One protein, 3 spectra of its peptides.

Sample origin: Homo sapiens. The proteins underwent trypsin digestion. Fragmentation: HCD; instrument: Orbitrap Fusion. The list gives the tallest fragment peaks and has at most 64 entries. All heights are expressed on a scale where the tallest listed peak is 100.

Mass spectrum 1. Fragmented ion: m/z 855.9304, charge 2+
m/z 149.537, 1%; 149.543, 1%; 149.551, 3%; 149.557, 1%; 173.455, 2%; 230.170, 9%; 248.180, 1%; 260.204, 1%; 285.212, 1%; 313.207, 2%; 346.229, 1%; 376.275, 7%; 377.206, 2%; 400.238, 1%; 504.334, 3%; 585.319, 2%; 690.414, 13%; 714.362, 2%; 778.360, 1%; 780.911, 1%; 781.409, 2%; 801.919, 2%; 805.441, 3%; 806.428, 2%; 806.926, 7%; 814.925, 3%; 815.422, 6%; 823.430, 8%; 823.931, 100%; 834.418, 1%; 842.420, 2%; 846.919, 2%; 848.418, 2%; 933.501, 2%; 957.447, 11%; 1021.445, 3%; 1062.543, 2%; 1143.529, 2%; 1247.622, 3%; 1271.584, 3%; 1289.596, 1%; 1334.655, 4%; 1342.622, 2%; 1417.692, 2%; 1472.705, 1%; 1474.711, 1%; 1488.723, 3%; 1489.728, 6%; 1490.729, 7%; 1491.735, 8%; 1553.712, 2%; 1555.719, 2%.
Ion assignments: 230.170 = whole tag; 376.275 = y1; 377.206 = b1; 400.238 = b2-CH4SO; 504.334 = y2; 585.319 = b4-CH4SO; 690.414 = y3; 714.362 = b5-CH4SO; 778.360 = b5; 805.441 = y4; 823.931 = p-CH4SO²⁺; 842.420 = b6-CH4SO; 846.919 = p-H2O²⁺; 933.501 = y5; 957.447 = b7-CH4SO; 1021.445 = b7; 1062.543 = y6; 1143.529 = b8-CH4SO; 1247.622 = y8; 1271.584 = b9-CH4SO; 1334.655 = y9
Candidate sequences: {"[TMT6plex]-M[Oxidation]SGQEQDWQK[TMT6plex]": "99%"}

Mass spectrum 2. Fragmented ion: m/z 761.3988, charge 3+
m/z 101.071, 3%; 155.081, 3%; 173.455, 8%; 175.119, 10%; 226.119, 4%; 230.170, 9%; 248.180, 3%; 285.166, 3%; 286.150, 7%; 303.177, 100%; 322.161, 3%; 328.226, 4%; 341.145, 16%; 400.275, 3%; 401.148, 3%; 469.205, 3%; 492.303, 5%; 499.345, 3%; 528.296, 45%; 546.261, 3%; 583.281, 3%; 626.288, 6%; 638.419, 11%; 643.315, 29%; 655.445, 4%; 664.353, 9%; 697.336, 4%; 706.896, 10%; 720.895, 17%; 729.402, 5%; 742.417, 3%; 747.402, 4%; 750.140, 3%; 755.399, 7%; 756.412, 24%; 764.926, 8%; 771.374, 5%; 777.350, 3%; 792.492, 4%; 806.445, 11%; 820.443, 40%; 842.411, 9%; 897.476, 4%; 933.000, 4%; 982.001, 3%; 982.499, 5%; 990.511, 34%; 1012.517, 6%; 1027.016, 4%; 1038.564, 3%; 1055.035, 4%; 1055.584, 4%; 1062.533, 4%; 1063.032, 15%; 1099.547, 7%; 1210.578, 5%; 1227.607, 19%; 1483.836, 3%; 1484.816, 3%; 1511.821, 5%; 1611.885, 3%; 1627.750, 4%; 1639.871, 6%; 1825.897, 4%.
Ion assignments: 101.071 = imm(Q); 155.081 = int. PG; 175.119 = y1; 226.119 = int. QP; 230.170 = whole tag; 285.166 = y2-H2O; 286.150 = y2-NH3; 303.177 = y2; 322.161 = y6²⁺; 328.226 = b4²⁺; 341.145 = int. PGAD; 400.275 = b2; 401.148 = int. PGMD; 469.205 = int. PGADQ; 499.345 = b3; 528.296 = b8²⁺; 546.261 = y5; 626.288 = y6-NH3; 638.419 = b4-NH3; 643.315 = y6; 655.445 = b4; 664.353 = b11²⁺; 720.895 = b12²⁺; 747.402 = b13-H2O²⁺; 755.399 = p-H2O³⁺; 756.412 = b13²⁺; 771.374 = y7; 792.492 = b6-NH3; 820.443 = b14²⁺; 842.411 = y8; 897.476 = b16²⁺; 933.000 = b17²⁺; 982.001 = b18-NH3²⁺; 982.499 = b18-NH3²⁺ iso1; 990.511 = b18²⁺; 1012.517 = y10; 1038.564 = b8-NH3; 1055.584 = b8; 1099.547 = y11; 1210.578 = y12-NH3; 1227.607 = y12; 1511.821 = b13; 1611.885 = a14; 1627.750 = y16; 1639.871 = b14
Candidate sequences: {"[TMT6plex]-GLVRPGMDQSGLAQPGADQR": "99%"}

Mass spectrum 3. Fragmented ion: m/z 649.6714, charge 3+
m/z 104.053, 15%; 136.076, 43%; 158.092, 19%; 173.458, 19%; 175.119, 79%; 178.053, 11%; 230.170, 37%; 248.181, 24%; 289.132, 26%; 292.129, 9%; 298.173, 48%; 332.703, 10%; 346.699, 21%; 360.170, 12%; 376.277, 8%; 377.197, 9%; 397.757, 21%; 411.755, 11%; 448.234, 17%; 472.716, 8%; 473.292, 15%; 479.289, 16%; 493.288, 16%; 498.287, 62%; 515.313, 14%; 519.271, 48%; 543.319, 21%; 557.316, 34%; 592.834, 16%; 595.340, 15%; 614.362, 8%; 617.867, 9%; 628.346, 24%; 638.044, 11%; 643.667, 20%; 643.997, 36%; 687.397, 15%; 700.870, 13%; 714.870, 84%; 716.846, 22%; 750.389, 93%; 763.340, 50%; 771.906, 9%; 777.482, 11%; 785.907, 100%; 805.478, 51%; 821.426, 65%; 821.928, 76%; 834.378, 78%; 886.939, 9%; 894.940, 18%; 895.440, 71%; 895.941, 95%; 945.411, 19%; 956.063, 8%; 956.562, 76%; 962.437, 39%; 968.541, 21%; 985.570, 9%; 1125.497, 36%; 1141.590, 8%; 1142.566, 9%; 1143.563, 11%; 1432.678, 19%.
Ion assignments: 104.053 = imm(M); 136.076 = imm(Y); 158.092 = y1-NH3; 175.119 = y1; 230.170 = whole tag; 289.132 = y2-NH3; 292.129 = int. YQ; 298.173 = b3-NH3²⁺; 346.699 = b4-NH3²⁺; 360.170 = y3-NH3; 377.197 = y3; 411.755 = b5²⁺; 448.234 = y4; 472.716 = y9-H2O²⁺; 493.288 = b6²⁺; 498.287 = b2-NH3; 515.313 = b2; 519.271 = y5; 557.316 = b7²⁺; 592.834 = b8²⁺; 595.340 = b3-NH3; 643.667 = p-H2O³⁺; 643.997 = p-NH3³⁺; 714.870 = b10²⁺; 716.846 = y13²⁺; 750.389 = b11²⁺; 763.340 = y7; 785.907 = b12²⁺; 805.478 = b5-NH3; 821.426 = b13²⁺; 821.928 = b13²⁺ iso1; 834.378 = y8; 886.939 = b14²⁺; 945.411 = y9-NH3; 962.437 = y9; 968.541 = b6-NH3; 985.570 = b6; 1125.497 = y10; 1432.678 = y13
Candidate sequences: {"[TMT6plex]-ERPPLYQADEAAAMR": "99%"}

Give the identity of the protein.
Glutamine-rich protein 2 (QRICH2, Q9H0J4).